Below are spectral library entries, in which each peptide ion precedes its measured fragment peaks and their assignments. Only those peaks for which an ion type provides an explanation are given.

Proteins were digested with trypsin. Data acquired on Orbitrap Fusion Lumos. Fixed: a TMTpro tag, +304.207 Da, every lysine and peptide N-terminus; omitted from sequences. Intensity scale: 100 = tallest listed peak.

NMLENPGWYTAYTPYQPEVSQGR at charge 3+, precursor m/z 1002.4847
(136.075 13.2) imm(Y),(155.081 4.4) int. PG
(159.091 46.7) imm(W),(212.102 5.3) int. NP
(233.128 7.1) int. PY-CO,(247.106 5.4) int. YT-H2O
(261.122 7.5) int. PY,(265.117 8.1) int. YT
(318.143 7.1) int. YTA-H2O,(336.154 5.9) int. YTA
(341.160 13.6) int. PGW,(360.197 3.8) y3
(389.181 15.4) int. PYQ,(407.169 3.9) int. GWY
(419.256 8.8) b1,(447.229 13.6) y4
(504.222 5.2) int. PGWY,(546.297 10.9) y5
(550.296 20.5) b2,(635.385 4.7) a3
(663.380 25.3) b3,(755.369 5.0) y7-NH3
(772.392 54.0) y7,(792.422 43.6) b4
(878.469 7.4) a5,(889.439 4.4) b5-NH3
(900.450 9.3) y8,(906.464 100.0) b5
(1043.516 5.4) b7-NH3,(1060.538 58.1) b7
(1063.514 6.8) y9,(1143.547 3.7) y10-NH3
(1160.565 84.9) y10,(1246.613 8.5) b8
(1247.622 10.0) b8 13C,(1261.612 21.2) y11
(1262.614 23.3) y11 13C,(1409.676 3.5) b9
(1424.676 20.7) y12,(1425.678 25.8) y12 13C
(1495.713 7.4) y13,(1496.712 11.2) y13 13C
(1596.758 5.6) y14,(1597.762 9.6) y14 13C
ID confidence: secure, 99%

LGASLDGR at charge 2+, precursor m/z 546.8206
(158.092 5.2) y1-NH3,(175.119 7.9) y1
(215.113 7.2) y2-NH3,(232.140 100.0) y2
(305.214 5.3) intact tag,(316.150 2.0) int. SLD
(330.140 6.1) y3-NH3,(347.166 3.8) y3
(390.303 5.2) a1,(418.298 12.8) b1
(460.252 1.5) y4,(475.320 7.3) b2
(518.362 3.2) a3,(530.256 1.6) y5-NH3
(537.814 4.2) p-H2O++,(605.391 1.8) a4
(615.377 4.9) b4-H2O,(618.319 2.5) y6
(633.388 17.3) b4,(658.312 2.7) y7-NH3
(675.340 13.2) y7,(718.478 2.2) a5
(728.461 1.9) b5-H2O,(746.470 5.0) b5
(861.499 35.8) b6
ID confidence: secure, 99%